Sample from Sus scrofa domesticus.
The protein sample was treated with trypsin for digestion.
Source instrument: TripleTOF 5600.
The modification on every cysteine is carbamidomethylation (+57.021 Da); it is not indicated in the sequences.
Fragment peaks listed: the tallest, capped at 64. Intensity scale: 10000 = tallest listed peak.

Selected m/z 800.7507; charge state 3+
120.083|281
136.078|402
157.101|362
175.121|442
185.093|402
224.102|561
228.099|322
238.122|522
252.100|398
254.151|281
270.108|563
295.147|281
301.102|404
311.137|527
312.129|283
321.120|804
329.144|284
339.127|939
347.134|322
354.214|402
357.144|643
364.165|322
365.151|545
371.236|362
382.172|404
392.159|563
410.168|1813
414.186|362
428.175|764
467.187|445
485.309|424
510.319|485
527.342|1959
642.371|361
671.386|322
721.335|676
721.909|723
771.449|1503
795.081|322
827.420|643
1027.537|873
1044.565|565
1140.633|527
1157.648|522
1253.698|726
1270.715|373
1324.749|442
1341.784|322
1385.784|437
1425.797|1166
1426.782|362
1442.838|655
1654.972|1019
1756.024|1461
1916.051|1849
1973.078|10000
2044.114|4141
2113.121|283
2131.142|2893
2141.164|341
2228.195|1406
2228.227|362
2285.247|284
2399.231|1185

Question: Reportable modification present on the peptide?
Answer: No reportable modification.

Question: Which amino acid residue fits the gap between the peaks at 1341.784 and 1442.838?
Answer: Gap: 101.054 | Match: threonine (T) | Residue mass: 101.048

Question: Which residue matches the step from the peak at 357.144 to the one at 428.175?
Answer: The gap equals 71.031 and corresponds to alanine (A), which has a residue mass of 71.037.

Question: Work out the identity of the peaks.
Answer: y1 +R = 175.12, y3 +PV = 371.24, y4 +R = 527.34, y5 +D = 642.37, y9 = 1044.57, y10 +L = 1157.65, y11 +L = 1270.72, y12 +A = 1341.78, y12^2 = 671.39, y13 +T = 1442.84, y13^2 = 721.91, y14^2 +V = 771.45, y15 +I = 1654.97, y16 +T = 1756.02, y17 +C = 1916.05, y18 +G = 1973.08, y19 +A = 2044.11, y20 +S = 2131.14, y21 +P = 2228.20, y22 +G = 2285.25, b3 +DGP = 270.11, b4 +S = 357.14, b5 +A = 428.18, y3-NH3 = 354.21, y4-NH3 = 510.32, y7-NH3 = 827.42, y9-NH3 = 1027.54, y10-NH3 = 1140.63, y11-NH3 = 1253.70, y12-NH3 = 1324.75, y13-NH3 = 1425.80, y20-H2O = 2113.12, b3-H2O = 252.10, b4-H2O = 339.13, b5-H2O = 410.17, b6-H2O = 467.19, a4 = 329.14, precursor-NH3^3 = 795.08, PS internal = 185.09

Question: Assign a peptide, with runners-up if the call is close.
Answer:
* DGPSAGCTIVTALLSLAMDRPVR (99%)

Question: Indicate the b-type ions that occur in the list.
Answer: b3, b4 and b5.

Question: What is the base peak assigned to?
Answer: m/z 1973.078 is labelled y18, which refers to the last 18 residues (GCTIVTALLSLAMDRPVR), charge 1+.